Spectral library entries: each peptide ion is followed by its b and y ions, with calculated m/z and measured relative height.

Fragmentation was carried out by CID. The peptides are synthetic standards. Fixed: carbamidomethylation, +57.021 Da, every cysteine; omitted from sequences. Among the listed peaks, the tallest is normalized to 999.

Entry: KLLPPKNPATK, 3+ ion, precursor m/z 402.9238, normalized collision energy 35
147.11,68 [y1] 208.63,91 [y4²⁺]
242.19,23 [b2] 248.16,136 [y2]
265.65,136 [y5²⁺] 319.20,45 [y3]
339.24,91 [b6²⁺] 355.27,227 [b3]
378.22,136 [y7²⁺] 396.26,68 [b7²⁺]
416.25,477 [y4] 426.75,999 [y8²⁺]
452.32,68 [b4] 480.31,45 [b9²⁺]
483.29,659 [y9²⁺] 530.29,659 [y5]
530.83,250 [b10²⁺] 539.83,885 [y10²⁺]
549.38,45 [b5] 658.39,45 [y6]
677.47,91 [b6] 755.44,91 [y7]
852.49,45 [y8]

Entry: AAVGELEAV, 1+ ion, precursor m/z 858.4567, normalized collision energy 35
428.21,30 [b5] 431.25,20 [y4]
541.30,140 [b6] 617.31,40 [y6]
670.34,440 [b7] 716.38,130 [y7]
741.38,999 [b8] 787.42,10 [y8]

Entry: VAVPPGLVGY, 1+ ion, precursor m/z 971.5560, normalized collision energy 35
464.29,30 [b5] 521.31,10 [b6]
605.33,20 [y6] 634.39,80 [b7]
702.38,999 [y7] 733.46,180 [b8]
790.48,90 [b9] 801.45,90 [y8]

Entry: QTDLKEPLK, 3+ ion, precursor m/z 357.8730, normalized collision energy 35
147.11,82 [y1] 179.13,35 [y3²⁺]
230.11,47 [b2] 243.65,24 [y4²⁺]
260.20,24 [y2] 293.66,35 [b5²⁺]
307.70,118 [y5²⁺] 345.14,282 [b3]
357.25,24 [y3] 364.24,999 [y6²⁺]
421.75,59 [y7²⁺] 458.22,12 [b4]
463.25,59 [b8²⁺] 472.28,71 [y8²⁺]
486.29,212 [y4] 614.39,24 [y5]

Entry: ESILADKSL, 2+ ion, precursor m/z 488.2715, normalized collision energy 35
217.08,50 [b2] 219.13,110 [y2]
267.15,10 [y5²⁺] 323.69,50 [y6²⁺]
330.17,110 [b3] 347.23,220 [y3]
379.21,20 [b7²⁺] 380.23,100 [y7²⁺]
422.72,50 [b8²⁺] 423.75,50 [y8²⁺]
443.25,130 [b4] 462.26,789 [y4]
514.29,50 [b5] 533.29,999 [y5]
629.31,80 [b6] 646.38,490 [y6]
757.41,60 [b7] 759.46,100 [y7]
844.44,120 [b8] 846.49,10 [y8]

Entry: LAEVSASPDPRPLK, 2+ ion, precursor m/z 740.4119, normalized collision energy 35
314.17,20 [b3] 413.24,20 [b4]
500.27,10 [b5] 571.31,40 [b6]
583.83,30 [y11²⁺] 610.40,999 [y5]
648.35,20 [y12²⁺] 658.34,100 [b7]
822.48,70 [y7] 870.42,320 [b9]
909.52,70 [y8] 980.55,40 [y9]
1067.58,80 [y10] 1123.57,20 [b11]
1166.65,10 [y11]

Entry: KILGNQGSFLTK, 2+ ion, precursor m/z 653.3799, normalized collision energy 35
242.19,60 [b2] 248.16,100 [y2]
327.70,40 [b6²⁺] 355.27,50 [b3]
356.21,20 [b7²⁺] 361.24,60 [y3]
390.72,10 [y7²⁺] 412.29,30 [b4]
447.74,10 [y8²⁺] 473.26,30 [b9²⁺]
476.25,20 [y9²⁺] 508.31,110 [y4]
526.33,30 [b5] 532.79,50 [y10²⁺]
580.33,60 [b11²⁺] 589.33,130 [y11²⁺]
595.34,80 [y5] 711.41,30 [b7]
780.43,130 [y7] 798.45,70 [b8]
894.47,120 [y8] 945.52,130 [b9]
951.49,629 [y9] 1058.60,270 [b10]
1064.57,999 [y10] 1159.65,180 [b11]
1177.66,340 [y11]

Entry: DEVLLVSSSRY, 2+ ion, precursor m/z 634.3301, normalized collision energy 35
182.08,67 [y1] 245.08,67 [b2]
338.18,117 [y2] 344.15,150 [b3]
425.21,166 [y3] 457.23,133 [b4]
512.25,283 [y4] 543.79,450 [b10²⁺]
570.31,300 [b5] 599.28,416 [y5]
669.38,400 [b6] 698.35,266 [y6]
756.41,233 [b7] 811.43,150 [y7]
843.45,117 [b8] 924.51,83 [y8]
930.48,33 [b9] 1023.58,17 [y9]
1086.58,999 [b10]

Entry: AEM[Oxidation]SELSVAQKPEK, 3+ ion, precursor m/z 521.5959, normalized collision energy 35
201.09,70 [b2] 348.12,20 [b3]
350.70,20 [y6²⁺] 373.21,20 [y3]
400.24,10 [y7²⁺] 443.75,40 [y8²⁺]
500.30,130 [y9²⁺] 501.30,40 [y4]
564.82,40 [y10²⁺] 608.33,300 [y11²⁺]
629.36,20 [y5] 677.28,10 [b6]
681.85,999 [y12²⁺] 700.40,50 [y6]
746.37,70 [y13²⁺]

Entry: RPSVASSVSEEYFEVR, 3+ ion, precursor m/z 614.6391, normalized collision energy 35
175.12,30 [y1] 254.16,20 [b2]
256.15,30 [b5²⁺] 274.19,230 [y2]
275.65,40 [y4²⁺] 299.67,20 [b6²⁺]
341.19,30 [b3] 343.19,40 [b7²⁺]
357.18,80 [y5²⁺] 392.72,90 [b8²⁺]
403.23,330 [y3] 421.71,40 [y6²⁺]
436.24,230 [b9²⁺] 440.26,80 [b4]
486.23,120 [y7²⁺] 500.76,200 [b10²⁺]
511.30,70 [b5] 529.74,220 [y8²⁺]
550.30,669 [y4] 565.28,999 [b11²⁺]
579.28,210 [y9²⁺] 598.33,270 [b6]
646.81,829 [b12²⁺] 666.31,40 [y11²⁺]
685.36,120 [b7] 701.83,20 [y12²⁺]
713.36,589 [y5] 720.34,579 [b13²⁺]
751.36,40 [y13²⁺] 784.43,629 [b8]
794.88,30 [y14²⁺] 834.40,739 [b15²⁺]
842.40,330 [y6] 843.40,210 [y15²⁺]
871.46,110 [b9] 971.45,120 [y7]
1000.51,60 [b10] 1058.48,220 [y8]
1129.55,60 [b11] 1157.55,10 [y9]

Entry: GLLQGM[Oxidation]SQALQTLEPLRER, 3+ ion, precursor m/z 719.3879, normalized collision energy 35
284.20,40 [b3] 335.70,20 [y5²⁺]
400.22,20 [y6²⁺] 412.26,20 [b4]
507.29,20 [y8²⁺] 571.32,20 [y9²⁺]
616.31,10 [b6] 627.86,20 [y10²⁺]
663.38,999 [y11²⁺] 703.34,20 [b7]
727.41,30 [y12²⁺] 770.93,150 [y13²⁺]
844.44,130 [y14²⁺] 872.95,969 [y15²⁺]
936.98,509 [y16²⁺] 991.52,10 [b18²⁺]
993.53,150 [y17²⁺]

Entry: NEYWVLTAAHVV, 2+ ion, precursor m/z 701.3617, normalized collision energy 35
217.15,40 [y2] 244.09,80 [b2]
354.21,210 [y3] 355.71,60 [y7²⁺]
405.25,20 [y8²⁺] 407.16,180 [b3]
425.25,110 [y4] 496.29,370 [y5]
498.29,50 [y9²⁺] 579.82,50 [y10²⁺]
593.24,709 [b4] 597.34,350 [y6]
642.82,999 [b11²⁺] 644.34,310 [y11²⁺]
692.30,819 [b5] 710.42,230 [y7]
805.39,240 [b6] 809.49,240 [y8]
906.44,200 [b7] 977.47,50 [b8]
995.57,280 [y9] 1048.51,140 [b9]
1158.63,160 [y10] 1185.57,210 [b10]
1284.64,20 [b11]

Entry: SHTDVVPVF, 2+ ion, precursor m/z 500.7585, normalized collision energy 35
166.09,110 [y1] 265.15,30 [y2]
362.21,909 [y3] 368.68,120 [b7²⁺]
418.22,230 [b8²⁺] 457.24,20 [y8²⁺]
461.28,70 [y4] 540.24,80 [b5]
639.31,999 [b6] 736.36,30 [b7]
835.43,310 [b8]